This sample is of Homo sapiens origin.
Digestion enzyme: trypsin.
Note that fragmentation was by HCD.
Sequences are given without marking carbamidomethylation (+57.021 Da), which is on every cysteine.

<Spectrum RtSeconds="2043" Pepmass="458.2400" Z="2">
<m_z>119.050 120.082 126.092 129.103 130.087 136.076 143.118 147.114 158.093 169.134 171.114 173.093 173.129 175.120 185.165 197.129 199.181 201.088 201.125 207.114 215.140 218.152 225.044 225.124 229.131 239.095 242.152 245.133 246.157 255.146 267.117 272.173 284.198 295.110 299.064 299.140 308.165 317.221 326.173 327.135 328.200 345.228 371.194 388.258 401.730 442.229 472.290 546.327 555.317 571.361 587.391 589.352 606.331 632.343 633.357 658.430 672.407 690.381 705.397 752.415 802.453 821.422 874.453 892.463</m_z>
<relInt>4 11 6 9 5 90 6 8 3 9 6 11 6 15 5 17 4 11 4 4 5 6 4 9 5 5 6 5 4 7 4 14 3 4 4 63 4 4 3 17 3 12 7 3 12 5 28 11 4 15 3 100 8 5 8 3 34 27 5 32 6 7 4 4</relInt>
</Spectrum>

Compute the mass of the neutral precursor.
(m/z − 1.00728) × 2 = 914.465 Da.

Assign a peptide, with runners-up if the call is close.
YYMLVAR (prob. 90%)

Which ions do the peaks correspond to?
589.352 y5 | 136.076 immonium Y | 299.140 a2 | 752.415 y6 | 327.135 b2 | 175.120 y1 | 345.228 y3 | 171.114 VA internal | 143.118 VA-CO internal | 245.133 ML internal | 229.131 y2-NH3 | 246.157 y2 | 295.110 YM internal | 267.117 YM-CO internal | 328.200 y3-NH3 | 284.198 LVA internal | 158.093 y1-NH3

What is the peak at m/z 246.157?
What appears at m/z 246.157 is y2, namely the last 2 residues (AR), charge 1+.

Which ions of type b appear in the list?
b2.